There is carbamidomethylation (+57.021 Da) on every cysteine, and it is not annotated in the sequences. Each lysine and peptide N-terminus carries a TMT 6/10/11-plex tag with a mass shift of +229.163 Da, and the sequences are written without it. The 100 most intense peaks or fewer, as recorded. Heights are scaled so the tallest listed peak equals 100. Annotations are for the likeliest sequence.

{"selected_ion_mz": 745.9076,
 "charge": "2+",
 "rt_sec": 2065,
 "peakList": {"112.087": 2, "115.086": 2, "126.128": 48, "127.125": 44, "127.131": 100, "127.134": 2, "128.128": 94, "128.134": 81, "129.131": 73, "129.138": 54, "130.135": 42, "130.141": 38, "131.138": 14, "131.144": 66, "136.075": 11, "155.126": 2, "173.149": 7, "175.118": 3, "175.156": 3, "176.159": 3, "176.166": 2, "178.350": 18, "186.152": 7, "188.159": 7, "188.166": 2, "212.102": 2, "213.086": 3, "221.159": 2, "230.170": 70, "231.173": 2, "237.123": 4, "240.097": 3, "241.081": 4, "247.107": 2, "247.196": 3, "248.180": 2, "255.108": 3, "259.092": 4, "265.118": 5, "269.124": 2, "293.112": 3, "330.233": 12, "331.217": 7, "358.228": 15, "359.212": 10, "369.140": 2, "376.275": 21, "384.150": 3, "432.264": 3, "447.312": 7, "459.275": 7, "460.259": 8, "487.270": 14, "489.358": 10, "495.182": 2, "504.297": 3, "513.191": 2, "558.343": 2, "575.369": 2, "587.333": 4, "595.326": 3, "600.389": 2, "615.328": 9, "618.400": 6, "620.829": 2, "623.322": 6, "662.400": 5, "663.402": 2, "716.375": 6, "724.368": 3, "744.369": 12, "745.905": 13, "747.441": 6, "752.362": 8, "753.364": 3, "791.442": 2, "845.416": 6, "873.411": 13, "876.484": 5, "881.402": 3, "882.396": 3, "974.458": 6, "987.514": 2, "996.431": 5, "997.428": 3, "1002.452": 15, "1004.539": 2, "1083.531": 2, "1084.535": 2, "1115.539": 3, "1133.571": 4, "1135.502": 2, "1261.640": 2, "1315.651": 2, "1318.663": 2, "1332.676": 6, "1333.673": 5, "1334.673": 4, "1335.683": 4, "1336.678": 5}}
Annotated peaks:
m/z 376.275: y1
m/z 489.358: y2
m/z 618.400: y3
m/z 876.484: y5
m/z 1004.539: y6
m/z 358.228: b1
m/z 487.270: b2
m/z 615.328: b3
m/z 873.411: b5
m/z 1002.452: b6
m/z 1115.539: b7
m/z 600.389: y3-H2O
m/z 987.514: y6-NH3
m/z 330.233: a1
m/z 459.275: a2
m/z 587.333: a3
m/z 845.416: a5
m/z 974.458: a6
m/z 745.905: p(2+)
m/z 230.170: intact tag
m/z 126.128: reporter ion
m/z 127.125: reporter ion
m/z 127.131: reporter ion
m/z 127.134: reporter ion
m/z 128.128: reporter ion
m/z 128.134: reporter ion
m/z 129.131: reporter ion
m/z 129.138: reporter ion
m/z 130.135: reporter ion
m/z 130.141: reporter ion
m/z 131.138: reporter ion
m/z 131.144: reporter ion
m/z 231.173: intact tag iso1
Best match: QEQEEELK
Confidence: 98%
Modified residues: only the fixed ones
Chemical formula: C58[13C]8H109N13[15N]2O23
Monoisotopic mass: 1489.8030 Da
Error: -1.6 ppm
Share of listed intensity explained: 77%
Bonds covered: 6 of 7
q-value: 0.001
Precursor neutral mass: 1489.801 Da
Likely co-fragmented peptide: ETYEEDREYESQAK, charge 3, m/z 745.70; its peaks: y2 447.312, b2 460.259, y3 575.369, b3 623.322, y4 662.400, b4 752.362, y5 791.442, b5 881.402, b6 996.431

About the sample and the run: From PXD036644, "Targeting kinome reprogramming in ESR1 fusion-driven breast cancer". The study covers Homo sapiens and Mus musculus. Experimental condition: material: patient-derived xenograft tumor; clinical group: ER-positive breast cancer; fraction: 04. The sample was digested using trypsin. The instrument was LTQ Orbitrap, and the fragmentation method was HCD.